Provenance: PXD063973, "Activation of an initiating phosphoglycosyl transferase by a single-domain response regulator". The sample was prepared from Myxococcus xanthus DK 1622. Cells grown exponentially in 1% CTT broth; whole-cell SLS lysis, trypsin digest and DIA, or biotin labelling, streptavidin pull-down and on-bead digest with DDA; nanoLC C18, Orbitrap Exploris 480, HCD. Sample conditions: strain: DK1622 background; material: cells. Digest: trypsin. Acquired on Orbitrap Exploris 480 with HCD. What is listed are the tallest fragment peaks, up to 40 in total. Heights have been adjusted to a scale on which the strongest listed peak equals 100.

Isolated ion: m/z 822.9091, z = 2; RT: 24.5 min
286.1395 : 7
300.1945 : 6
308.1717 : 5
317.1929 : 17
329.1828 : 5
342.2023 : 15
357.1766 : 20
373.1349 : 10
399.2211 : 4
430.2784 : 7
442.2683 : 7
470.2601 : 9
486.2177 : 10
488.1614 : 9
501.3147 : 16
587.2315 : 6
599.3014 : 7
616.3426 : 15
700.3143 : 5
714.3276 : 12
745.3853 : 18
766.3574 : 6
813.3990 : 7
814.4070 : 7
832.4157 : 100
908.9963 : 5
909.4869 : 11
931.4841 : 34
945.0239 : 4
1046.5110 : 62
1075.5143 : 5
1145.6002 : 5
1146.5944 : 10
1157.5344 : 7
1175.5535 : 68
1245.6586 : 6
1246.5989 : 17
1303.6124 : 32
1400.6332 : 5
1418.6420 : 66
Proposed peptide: LLDGAEDVSEDALAAR
How sure: 99%
Theoretical neutral mass: 1643.8002 Da
Mass error: +2.1 ppm
Taxon: Myxococcus xanthus
Neutral mass: 1643.804 Da
Residues whose order the peaks leave open: A14-R16
Identified fragments:
286.1395 : 7 <int LDG>
300.1945 : 6 <?>
308.1717 : 5 <?>
317.1929 : 17 <y3+>
329.1828 : 5 <?>
342.2023 : 15 <b3+>
357.1766 : 20 <int LDGA>
373.1349 : 10 <int DGAE>
399.2211 : 4 <b4+>
430.2784 : 7 <y4+>
442.2683 : 7 <a5+>
470.2601 : 9 <b5+>
486.2177 : 10 <?>
488.1614 : 9 <?>
501.3147 : 16 <y5+>
587.2315 : 6 <?>
599.3014 : 7 <b6+>
616.3426 : 15 <y6+>
700.3143 : 5 <?>
714.3276 : 12 <b7+>
745.3853 : 18 <y7+>
766.3574 : 6 <y15++>
813.3990 : 7 <b8+>
814.4070 : 7 <?>
832.4157 : 100 <y8+>
908.9963 : 5 <?>
909.4869 : 11 <?>
931.4841 : 34 <y9+>
945.0239 : 4 <?>
1046.5110 : 62 <y10+>
1075.5143 : 5 <?>
1145.6002 : 5 <?>
1146.5944 : 10 <?>
1157.5344 : 7 <y11-H2O+>
1175.5535 : 68 <y11+>
1245.6586 : 6 <?>
1246.5989 : 17 <y12+>
1303.6124 : 32 <y13+>
1400.6332 : 5 <y14-H2O+>
1418.6420 : 66 <y14+>